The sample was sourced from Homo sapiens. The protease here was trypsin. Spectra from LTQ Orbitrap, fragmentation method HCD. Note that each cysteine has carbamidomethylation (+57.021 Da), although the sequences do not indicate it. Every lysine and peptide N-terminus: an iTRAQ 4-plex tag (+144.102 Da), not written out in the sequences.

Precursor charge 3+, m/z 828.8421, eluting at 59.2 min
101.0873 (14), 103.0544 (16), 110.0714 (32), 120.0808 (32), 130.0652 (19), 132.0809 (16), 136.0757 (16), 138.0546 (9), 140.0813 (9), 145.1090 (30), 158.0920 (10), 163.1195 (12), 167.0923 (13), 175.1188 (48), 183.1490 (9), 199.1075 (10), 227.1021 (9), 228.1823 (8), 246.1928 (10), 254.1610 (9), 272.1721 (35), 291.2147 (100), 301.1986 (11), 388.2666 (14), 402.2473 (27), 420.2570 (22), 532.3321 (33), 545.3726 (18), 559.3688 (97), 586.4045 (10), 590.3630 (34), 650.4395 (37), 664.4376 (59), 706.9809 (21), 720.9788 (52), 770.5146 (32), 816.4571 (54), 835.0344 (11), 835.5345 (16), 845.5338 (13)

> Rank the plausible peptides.
KDTVIKPLLVEPEGLEK, 0.99

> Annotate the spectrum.
y1 = 291.2147, b6++ = 559.3688, b8++ = 664.4376, y6 = 816.4571, b9++ = 720.9788, y4 = 590.3630, b2 = 532.3321, b10++ = 770.5146, whole tag = 145.1090, y2-H2O = 402.2473, y2 = 420.2570, b11++ isotope = 835.5345, b5 = 845.5338, b11++ = 835.0344, int(TVIK) = 586.4045, int(EP-CO) = 199.1075, int(EP) = 227.1021

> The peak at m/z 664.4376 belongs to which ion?
That peak, m/z 664.4376, is b8++: the first 8 residues (KDTVIKPL), charge 2+.

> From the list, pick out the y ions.
y1, y2, y4 and y6.

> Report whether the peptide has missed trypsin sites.
Missed sites: 1, after K1.